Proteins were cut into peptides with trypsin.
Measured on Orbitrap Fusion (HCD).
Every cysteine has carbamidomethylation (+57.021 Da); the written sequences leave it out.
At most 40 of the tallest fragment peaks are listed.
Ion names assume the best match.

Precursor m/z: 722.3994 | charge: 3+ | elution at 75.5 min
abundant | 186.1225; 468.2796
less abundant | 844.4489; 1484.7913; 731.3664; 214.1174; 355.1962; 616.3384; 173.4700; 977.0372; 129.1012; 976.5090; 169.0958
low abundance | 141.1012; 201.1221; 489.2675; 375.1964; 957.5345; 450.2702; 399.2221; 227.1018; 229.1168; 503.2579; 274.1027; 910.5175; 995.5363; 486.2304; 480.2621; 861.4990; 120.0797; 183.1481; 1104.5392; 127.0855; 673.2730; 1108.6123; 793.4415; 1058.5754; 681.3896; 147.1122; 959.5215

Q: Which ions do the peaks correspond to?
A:
147.1122	y1 +K
375.1964	y3 +NN
503.2579	y4 +Q
616.3384	y5 +L
731.3664	y6 +D
844.4489	y7 +L
957.5345	y8 +L
1058.5754	y9 +T
1484.7913	y13
214.1174	b2 +NV
681.3896	b6
129.1012	y1-H2O
486.2304	y4-NH3
186.1225	a2
201.1221	int LD-CO
227.1018	int PE
229.1168	int LD
355.1962	int PEK
468.2796	int PEKI

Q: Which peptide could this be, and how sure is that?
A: NVPEKIPLDTTLLDLQNNK
Probability: 0.99

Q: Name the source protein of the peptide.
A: Decorin (ROHU_026585, A0A498M9M2), residues 137 to 155 (other genes whose proteins hold it: 1).

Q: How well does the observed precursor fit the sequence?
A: Referenced to the computed m/z of 722.3986, the error is +1.1 ppm.

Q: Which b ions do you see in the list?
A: b2 and b6.